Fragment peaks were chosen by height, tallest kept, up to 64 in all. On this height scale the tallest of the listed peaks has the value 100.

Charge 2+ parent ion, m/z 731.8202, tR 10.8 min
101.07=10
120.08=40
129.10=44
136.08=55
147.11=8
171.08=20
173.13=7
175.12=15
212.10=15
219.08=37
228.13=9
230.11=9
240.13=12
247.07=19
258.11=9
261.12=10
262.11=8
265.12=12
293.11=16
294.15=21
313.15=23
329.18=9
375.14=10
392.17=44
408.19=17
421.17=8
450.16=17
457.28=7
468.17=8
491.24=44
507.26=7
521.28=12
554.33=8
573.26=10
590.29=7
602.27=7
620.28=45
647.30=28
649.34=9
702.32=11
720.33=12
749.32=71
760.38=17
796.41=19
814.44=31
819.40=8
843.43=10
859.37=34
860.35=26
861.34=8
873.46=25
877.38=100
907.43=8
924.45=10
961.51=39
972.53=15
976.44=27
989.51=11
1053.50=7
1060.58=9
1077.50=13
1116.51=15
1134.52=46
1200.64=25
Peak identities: 101.07: imm. Q, 120.08: imm. F, 129.10: y1-H2O, 136.08: imm. Y, 147.11: y1, 219.08: a2, 247.07: b2, 294.15: y2, 457.28: y4-CH4SO, 521.28: y4, 649.34: y5, 796.41: y6, 907.43: y7-NH3, 924.45: y7, 989.51: y8-CH4SO, 1053.50: y8
Putative peptide: DMYEQFQNIM(+15.99)K, 98%
Formula: C63H95N15O21S2
Monoisotopic mass: 1461.6268 Da
Cleavages seen: 8 of 10
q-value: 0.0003
Observed mass: 1461.626 Da

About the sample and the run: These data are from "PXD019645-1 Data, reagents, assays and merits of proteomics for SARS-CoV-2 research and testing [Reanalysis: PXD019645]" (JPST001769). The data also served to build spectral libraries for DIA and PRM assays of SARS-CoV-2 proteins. Cleaved with trypsin. Note that the instrument was Orbitrap Fusion Lumos.